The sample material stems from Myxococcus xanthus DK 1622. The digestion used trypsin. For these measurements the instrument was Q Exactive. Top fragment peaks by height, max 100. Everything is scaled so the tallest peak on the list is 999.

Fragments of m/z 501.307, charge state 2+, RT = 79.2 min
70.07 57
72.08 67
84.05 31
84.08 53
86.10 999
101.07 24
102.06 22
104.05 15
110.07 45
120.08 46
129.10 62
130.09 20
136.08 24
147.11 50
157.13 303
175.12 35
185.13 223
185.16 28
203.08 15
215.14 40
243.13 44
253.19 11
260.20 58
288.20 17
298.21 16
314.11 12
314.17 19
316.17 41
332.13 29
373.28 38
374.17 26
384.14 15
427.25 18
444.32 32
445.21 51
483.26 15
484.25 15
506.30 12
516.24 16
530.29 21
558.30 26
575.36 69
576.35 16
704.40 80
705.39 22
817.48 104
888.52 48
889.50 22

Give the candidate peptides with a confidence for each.
  LALEMALLK [99%]

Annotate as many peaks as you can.
147.11 -> y1, 260.20 -> y2, 373.28 -> y3, 444.32 -> y4, 575.36 -> y5, 704.40 -> y6, 817.48 -> y7, 888.52 -> y8, 185.13 -> b2, 298.21 -> b3, 427.25 -> b4, 558.30 -> b5, 129.10 -> y1-H2O, 130.09 -> y1-NH3, 157.13 -> a2, 203.08 -> internal MA, 215.14 -> internal LE-CO, 243.13 -> internal LE, 314.11 -> internal EMA-H2O, 316.17 -> internal MAL, 332.13 -> internal EMA, 374.17 -> internal LEM, 445.21 -> internal ALEM, 84.05 -> immonium E-H2O, 84.08 -> immonium K-NH3, 86.10 -> immonium L/I, 102.06 -> immonium E, 104.05 -> immonium M

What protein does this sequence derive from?
DNA polymerase III subunit gamma/tau (dnaX, Q1DAZ7), residues 347 to 355.